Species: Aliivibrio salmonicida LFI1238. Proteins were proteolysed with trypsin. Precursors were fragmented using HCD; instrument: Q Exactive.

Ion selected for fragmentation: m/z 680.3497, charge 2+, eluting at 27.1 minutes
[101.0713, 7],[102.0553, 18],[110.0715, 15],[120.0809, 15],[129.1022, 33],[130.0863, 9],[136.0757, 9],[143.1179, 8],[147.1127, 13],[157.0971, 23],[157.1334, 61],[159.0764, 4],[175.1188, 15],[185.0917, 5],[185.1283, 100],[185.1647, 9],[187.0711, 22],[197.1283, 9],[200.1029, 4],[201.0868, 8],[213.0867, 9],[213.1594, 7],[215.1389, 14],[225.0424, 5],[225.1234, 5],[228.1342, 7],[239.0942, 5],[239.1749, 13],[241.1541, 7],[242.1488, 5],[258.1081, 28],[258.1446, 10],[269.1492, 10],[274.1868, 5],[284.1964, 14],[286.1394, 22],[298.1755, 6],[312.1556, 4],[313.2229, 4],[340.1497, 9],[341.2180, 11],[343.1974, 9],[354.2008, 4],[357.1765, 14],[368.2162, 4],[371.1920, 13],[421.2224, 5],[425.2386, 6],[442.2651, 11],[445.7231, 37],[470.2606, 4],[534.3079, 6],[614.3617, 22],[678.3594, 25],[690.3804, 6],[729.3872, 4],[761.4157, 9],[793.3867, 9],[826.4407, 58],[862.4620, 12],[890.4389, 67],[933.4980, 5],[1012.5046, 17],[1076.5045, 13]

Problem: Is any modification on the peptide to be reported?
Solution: Modified: yes (oxidation on M11).

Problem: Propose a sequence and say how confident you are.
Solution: {"ALVGEPDGSIM(ox)VR": "confident"}

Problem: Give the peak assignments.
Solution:
mz,ion
175.1188,y1
274.1868,y2
421.2224,y3
534.3079,y4
678.3594,y6
793.3867,y7
890.4389,y8
445.7231,y8 2+
1076.5045,y10
185.1283,b2
284.1964,b3
341.2180,b4
470.2606,b5
614.3617,y6-CH4SO
729.3872,y7-CH4SO
826.4407,y8-CH4SO
1012.5046,y10-CH4SO
157.1334,a2
313.2229,a4
442.2651,a5
258.1446,int GSI
286.1394,int VGE
102.0553,immonium E
Probable second peptide in the scan: ELDAATATAITER [z=2] - y6 690.3804, y7 761.4157, y8 862.4620, y9 933.4980